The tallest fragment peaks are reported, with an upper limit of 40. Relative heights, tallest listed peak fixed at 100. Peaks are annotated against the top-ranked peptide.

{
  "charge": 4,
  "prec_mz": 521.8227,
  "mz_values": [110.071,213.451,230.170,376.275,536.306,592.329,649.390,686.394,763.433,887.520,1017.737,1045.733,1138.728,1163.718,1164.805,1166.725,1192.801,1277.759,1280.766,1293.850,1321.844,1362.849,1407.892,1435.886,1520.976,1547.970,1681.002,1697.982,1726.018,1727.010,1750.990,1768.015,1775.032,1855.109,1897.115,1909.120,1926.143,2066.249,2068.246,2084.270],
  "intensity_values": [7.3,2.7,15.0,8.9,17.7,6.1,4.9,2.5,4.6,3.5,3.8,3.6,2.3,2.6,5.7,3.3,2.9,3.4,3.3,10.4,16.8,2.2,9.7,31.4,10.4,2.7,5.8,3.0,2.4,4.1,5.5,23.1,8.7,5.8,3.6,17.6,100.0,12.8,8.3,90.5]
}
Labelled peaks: intact tag 230.170, y1 376.275, y2 536.306, y3 649.390, y4 763.433, a3 1017.737, b3 1045.733, a4 1164.805, b4 1192.801, a5 1293.850, b5 1321.844, a6 1407.892, b6 1435.886, precursor 2084.270
Suggested sequence: (tmt)-K(tmt)TK(tmt)FENLC(cam)K(tmt)
Est. probability: 99%
Modified residues: a TMT 6/10/11-plex tag on the N-terminus, a TMT 6/10/11-plex tag on K1, a TMT 6/10/11-plex tag on K3, carbamidomethylation on C8 and a TMT 6/10/11-plex tag on K9
Elemental formula: C83[13C]16H166N18[15N]4O23S
Precursor mass error: -0.9 ppm
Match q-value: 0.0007
Order taken from the database: K1-K3

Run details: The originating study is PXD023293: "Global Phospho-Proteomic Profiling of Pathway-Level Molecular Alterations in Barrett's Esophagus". The sample derives from Homo sapiens. The sample: material: esophageal biopsy; multiplexed: Barrett's esophagus, paired adjacent normal and non-Barrett's control biopsies. Proteins were cut into peptides with trypsin. Instrument for these spectra: Q Exactive HF-X. Charge deconvolution was applied to those fragments whose charge was readable.